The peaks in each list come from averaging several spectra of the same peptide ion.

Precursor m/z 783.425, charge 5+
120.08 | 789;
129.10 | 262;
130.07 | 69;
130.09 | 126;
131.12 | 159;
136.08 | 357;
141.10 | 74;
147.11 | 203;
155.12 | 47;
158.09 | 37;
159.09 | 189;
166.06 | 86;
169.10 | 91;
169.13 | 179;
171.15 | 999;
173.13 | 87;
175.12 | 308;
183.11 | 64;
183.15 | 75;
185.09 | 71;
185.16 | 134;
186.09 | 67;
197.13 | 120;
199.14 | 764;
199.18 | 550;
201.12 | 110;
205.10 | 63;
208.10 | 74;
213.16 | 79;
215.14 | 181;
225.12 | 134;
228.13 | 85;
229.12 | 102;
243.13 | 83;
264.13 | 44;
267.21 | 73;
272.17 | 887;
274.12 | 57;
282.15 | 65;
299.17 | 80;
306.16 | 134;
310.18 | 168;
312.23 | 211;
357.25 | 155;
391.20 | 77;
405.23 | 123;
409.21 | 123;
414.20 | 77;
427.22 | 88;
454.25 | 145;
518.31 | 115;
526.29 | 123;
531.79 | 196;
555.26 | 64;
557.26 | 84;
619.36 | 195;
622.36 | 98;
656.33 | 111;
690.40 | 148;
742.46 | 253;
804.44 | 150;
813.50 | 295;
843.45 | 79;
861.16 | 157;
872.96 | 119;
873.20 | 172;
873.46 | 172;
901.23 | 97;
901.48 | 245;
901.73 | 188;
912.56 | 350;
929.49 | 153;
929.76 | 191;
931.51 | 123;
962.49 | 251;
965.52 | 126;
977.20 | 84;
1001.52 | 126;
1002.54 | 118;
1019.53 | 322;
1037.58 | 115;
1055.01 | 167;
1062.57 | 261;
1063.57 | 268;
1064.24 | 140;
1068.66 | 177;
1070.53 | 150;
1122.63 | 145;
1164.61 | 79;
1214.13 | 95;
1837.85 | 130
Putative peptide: VVILGQDPYHGPGQAHGLAFSVRPGIAIPPSLLNMYK [0.90]
Mods: none
Elemental formula: C181H282N48O47S
Share of listed intensity explained: 34%
Bond coverage: 10 of 36
Protein: Uracil-DNA glycosylase (ung, P12295)
Residues whose order the peaks leave open: L4-D7, P8-L18, A19-F20, S21-I28, P30-L33, N34-M35
Assigned peaks: [(120.08, "immonium F"), (129.10, "y1-H2O+"), (130.09, "y1-NH3+"), (136.08, "immonium Y"), (147.11, "y1+"), (171.15, "a2+"), (199.14, "b2+"), (264.13, "internal-PPS-H2O"), (282.15, "internal-PPS"), (299.17, "internal-LGQ"), (310.18, "y2+"), (312.23, "b3+"), (414.20, "internal-LGQD"), (531.79, "y9++"), (555.26, "y4+"), (619.36, "y17+++"), (622.36, "internal-PPSLLN"), (965.52, "y8+"), (1037.58, "y19++"), (1062.57, "y9+"), (1063.57, "y30+++")]

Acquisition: Organism of origin: Escherichia coli. Tandem mass spectra were obtained by HCD.